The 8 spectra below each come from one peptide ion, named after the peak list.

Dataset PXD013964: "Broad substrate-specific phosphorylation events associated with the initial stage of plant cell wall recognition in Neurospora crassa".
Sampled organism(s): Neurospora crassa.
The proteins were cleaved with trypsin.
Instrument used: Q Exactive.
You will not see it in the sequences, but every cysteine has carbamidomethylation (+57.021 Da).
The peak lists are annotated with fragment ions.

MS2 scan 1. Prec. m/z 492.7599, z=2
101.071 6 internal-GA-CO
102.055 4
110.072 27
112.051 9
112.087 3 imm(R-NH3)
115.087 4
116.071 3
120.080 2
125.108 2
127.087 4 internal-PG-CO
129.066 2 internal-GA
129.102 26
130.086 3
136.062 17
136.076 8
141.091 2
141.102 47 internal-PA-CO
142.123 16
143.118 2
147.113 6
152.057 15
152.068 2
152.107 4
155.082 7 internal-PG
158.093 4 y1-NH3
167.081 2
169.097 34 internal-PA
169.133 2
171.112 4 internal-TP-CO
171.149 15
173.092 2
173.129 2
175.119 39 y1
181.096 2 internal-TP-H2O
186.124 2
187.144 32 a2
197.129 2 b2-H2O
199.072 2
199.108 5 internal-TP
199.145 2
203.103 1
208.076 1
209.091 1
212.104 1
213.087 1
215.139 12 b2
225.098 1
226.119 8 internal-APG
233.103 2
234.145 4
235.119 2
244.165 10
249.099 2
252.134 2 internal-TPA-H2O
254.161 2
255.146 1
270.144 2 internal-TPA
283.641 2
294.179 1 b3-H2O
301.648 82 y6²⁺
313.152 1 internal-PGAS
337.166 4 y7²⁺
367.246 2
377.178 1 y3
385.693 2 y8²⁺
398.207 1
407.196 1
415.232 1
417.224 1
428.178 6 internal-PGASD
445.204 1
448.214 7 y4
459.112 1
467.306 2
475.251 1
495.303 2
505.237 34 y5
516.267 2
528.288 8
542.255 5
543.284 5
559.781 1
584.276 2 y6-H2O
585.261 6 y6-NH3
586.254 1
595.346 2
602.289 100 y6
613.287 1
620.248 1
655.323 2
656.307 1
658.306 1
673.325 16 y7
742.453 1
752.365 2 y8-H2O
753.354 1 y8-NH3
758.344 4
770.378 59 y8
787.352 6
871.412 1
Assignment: ITPAPGASDR
Chance of being right: 0.99
Formula: C41H69N13O15; Observed mass: 983.505 Da; Order not shown by the fragments: I1-T2, S8-D9

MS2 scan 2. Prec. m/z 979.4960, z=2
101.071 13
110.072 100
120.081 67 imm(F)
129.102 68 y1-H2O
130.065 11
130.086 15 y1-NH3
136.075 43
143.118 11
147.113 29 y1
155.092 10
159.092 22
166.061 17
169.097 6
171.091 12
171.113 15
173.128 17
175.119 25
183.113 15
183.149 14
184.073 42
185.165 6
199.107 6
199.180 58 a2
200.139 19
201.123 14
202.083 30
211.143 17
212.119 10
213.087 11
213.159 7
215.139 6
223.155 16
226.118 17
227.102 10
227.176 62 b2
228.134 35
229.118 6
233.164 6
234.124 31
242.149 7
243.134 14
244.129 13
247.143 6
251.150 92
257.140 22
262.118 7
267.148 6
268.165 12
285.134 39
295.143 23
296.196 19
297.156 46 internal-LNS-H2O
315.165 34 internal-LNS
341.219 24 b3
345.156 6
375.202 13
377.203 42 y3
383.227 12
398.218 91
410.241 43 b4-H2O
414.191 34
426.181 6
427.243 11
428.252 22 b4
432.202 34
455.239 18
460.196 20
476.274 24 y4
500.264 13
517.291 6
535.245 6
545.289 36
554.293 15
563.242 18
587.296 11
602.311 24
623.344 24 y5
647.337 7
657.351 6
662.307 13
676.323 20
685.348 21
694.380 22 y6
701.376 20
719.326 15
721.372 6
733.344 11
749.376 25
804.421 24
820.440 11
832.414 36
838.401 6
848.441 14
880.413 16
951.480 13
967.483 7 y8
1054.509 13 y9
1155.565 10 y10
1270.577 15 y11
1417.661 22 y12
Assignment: ILNSIFDTSCLAFVTEK
Chance of being right: 0.99
Formula: C88H140N20O28S; Observed mass: 1956.977 Da; Order not shown by the fragments: C10-L11, T15-E16

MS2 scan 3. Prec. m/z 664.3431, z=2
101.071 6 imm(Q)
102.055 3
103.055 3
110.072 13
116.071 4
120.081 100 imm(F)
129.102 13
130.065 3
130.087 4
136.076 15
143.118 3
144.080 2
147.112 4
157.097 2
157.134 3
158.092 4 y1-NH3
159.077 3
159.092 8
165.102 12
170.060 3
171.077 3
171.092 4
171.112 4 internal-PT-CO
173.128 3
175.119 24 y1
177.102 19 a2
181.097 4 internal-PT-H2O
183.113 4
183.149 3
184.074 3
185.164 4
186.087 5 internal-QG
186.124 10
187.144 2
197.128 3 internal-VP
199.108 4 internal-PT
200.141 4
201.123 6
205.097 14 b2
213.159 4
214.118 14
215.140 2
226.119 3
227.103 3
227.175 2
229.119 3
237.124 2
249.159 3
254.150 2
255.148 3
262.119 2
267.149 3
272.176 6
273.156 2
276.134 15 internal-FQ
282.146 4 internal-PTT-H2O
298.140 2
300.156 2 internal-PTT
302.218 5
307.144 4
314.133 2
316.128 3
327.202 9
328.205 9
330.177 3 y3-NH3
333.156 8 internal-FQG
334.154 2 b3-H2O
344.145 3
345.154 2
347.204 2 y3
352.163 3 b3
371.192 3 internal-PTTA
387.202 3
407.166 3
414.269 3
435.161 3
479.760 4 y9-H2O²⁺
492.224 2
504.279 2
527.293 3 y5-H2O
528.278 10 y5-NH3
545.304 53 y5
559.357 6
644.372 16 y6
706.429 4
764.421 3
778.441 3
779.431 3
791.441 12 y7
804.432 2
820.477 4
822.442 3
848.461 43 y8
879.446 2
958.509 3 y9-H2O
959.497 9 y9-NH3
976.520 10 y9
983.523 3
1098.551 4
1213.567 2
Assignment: GFFQGFVPTTAR
Chance of being right: 0.99
Formula: C63H90N16O16; Observed mass: 1326.672 Da; Order not shown by the fragments: G1-F2, P8-T9, T10-A11

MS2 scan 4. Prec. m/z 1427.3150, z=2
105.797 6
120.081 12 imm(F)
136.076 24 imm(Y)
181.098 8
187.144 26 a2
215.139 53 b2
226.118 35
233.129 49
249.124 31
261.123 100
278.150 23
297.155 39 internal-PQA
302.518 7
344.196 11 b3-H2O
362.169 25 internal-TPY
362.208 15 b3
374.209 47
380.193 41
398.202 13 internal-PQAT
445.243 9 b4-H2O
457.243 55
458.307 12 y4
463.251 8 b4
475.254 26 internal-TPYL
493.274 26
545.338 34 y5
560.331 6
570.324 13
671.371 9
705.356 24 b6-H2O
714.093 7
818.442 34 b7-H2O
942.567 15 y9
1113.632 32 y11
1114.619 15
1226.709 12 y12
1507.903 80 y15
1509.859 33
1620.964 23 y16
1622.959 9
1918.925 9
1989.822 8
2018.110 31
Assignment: TLFTPYLPQATLPALLGNGQLVSGILR
Chance of being right: 0.90
Formula: C133H217N33O36; Observed mass: 2852.615 Da; Order not shown by the fragments: T1-L2, P5-T11, P13-L15, G17-N18, G19-V22, G24-R27

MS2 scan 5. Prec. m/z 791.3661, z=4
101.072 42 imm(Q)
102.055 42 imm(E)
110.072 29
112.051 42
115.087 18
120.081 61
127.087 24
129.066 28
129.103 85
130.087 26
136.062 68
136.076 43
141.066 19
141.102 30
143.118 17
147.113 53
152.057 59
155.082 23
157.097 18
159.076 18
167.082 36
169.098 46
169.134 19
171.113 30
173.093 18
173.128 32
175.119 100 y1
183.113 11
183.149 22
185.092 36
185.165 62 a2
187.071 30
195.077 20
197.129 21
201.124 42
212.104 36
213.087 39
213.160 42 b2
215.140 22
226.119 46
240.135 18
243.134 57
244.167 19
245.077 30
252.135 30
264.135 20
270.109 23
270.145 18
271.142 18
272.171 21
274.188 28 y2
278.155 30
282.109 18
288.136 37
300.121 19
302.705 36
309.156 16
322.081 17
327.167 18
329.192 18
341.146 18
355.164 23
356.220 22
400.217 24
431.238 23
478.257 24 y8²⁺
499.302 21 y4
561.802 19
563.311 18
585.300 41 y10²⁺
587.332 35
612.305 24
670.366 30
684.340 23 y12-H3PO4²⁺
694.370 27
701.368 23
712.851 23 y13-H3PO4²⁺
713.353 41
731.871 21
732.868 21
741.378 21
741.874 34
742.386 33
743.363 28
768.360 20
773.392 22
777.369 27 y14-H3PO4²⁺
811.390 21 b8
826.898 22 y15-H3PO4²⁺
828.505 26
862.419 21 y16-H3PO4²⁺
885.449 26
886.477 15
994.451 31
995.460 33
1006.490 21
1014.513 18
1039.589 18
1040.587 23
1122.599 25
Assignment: IVEDPAGEATAGETAVEGT(ph)DVDENGRPQVR
Chance of being right: 0.90
Formula: C126H205N38O55P; Observed mass: 3161.435 Da; Order not shown by the fragments: I1-V2, E3-E8, A9-D20, V21-D22, E23-R26, P27-Q28

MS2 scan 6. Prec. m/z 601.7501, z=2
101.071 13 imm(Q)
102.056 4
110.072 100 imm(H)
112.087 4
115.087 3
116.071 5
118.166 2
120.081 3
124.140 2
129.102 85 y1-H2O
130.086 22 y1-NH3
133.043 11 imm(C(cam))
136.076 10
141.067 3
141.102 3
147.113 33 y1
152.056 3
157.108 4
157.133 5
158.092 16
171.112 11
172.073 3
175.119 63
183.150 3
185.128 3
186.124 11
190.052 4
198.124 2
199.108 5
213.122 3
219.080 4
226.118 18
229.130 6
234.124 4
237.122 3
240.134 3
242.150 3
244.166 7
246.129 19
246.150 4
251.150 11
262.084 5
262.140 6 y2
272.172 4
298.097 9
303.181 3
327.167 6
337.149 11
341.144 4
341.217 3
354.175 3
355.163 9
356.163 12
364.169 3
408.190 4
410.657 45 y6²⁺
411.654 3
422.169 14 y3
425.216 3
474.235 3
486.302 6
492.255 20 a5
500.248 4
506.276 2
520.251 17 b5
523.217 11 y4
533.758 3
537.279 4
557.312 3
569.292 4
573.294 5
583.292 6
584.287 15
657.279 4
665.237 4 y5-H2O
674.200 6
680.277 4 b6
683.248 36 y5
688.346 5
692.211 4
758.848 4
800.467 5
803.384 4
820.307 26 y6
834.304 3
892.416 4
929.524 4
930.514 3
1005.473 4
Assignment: (pyro)-QSALHCTCDK
Chance of being right: 0.99
Formula: C47H75N15O18S2; Observed mass: 1201.486 Da; Order not shown by the fragments: Q1-L4

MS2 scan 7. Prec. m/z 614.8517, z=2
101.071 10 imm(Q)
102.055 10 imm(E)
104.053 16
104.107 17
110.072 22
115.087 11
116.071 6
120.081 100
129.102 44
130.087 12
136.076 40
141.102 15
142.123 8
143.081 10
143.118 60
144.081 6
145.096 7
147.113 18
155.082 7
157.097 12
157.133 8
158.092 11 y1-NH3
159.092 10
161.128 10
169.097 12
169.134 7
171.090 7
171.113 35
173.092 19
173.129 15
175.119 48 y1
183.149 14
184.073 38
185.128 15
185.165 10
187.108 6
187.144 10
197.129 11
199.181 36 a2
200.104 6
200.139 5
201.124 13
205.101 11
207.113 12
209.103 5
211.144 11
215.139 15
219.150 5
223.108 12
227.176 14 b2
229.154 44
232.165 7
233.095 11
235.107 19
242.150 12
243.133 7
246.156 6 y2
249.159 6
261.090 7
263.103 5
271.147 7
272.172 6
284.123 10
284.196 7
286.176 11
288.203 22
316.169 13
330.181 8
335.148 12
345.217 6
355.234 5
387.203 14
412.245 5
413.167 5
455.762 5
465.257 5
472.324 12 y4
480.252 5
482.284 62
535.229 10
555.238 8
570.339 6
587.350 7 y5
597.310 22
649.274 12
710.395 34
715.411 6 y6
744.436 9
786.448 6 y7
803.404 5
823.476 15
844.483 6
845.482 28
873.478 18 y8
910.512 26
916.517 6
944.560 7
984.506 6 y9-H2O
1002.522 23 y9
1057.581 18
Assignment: LLESAQDLLAR
Chance of being right: 0.90
Formula: C53H93N15O18; Observed mass: 1227.689 Da; Order not shown by the fragments: none

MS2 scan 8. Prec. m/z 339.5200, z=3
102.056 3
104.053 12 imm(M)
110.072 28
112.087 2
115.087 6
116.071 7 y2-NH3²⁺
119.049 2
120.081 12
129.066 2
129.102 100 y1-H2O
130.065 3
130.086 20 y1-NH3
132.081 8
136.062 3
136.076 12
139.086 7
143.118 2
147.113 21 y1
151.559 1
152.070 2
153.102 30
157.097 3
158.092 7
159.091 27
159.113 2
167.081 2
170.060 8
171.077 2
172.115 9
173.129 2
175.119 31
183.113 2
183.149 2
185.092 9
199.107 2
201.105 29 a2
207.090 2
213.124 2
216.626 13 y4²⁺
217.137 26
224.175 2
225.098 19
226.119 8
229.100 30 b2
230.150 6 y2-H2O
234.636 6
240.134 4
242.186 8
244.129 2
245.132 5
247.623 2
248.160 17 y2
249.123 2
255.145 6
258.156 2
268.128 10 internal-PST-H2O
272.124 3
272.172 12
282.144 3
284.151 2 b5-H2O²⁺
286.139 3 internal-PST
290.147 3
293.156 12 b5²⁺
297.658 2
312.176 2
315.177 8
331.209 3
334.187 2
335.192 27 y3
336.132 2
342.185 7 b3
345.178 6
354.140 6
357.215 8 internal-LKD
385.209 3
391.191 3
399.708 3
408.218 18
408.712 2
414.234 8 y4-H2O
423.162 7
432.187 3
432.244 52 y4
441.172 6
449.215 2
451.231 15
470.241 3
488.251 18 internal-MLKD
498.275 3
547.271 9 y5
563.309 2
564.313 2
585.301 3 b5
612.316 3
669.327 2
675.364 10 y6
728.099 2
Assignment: PMLKDPSTK
Chance of being right: 0.99
Formula: C44H77N11O14S; Observed mass: 1015.538 Da; Order not shown by the fragments: P1-M2